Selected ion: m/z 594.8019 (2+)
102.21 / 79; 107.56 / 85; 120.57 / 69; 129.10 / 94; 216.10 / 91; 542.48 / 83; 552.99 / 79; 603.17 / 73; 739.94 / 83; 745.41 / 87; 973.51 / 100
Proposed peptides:
1. SQVESFGLGHK, probability 60%
Observed mass: 1187.589 Da
Explained peaks: 973.51 y9; 129.10 y1-H2O; 216.10 b2; 745.41 y7

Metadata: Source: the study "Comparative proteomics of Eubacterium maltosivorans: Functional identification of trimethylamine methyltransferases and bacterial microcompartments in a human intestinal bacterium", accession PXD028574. This sample is of Eubacterium maltosivorans origin. Cell pellets were sonicated, reduced (DTT), denatured (urea), alkylated (acrylamide), cleaned up by PAC on speedbeads, trypsin-digested overnight; peptides analysed by nanoLC-MS/MS on an Orbitrap Exploris 480. Recorded for this sample: material: cells; medium: basal medium with 2.5 g/L peptone and 2.5 g/L yeast extract; time: late exponential phase. Digest: trypsin. Mass spectrometer: Orbitrap Exploris 480. Fragmentation method: HCD.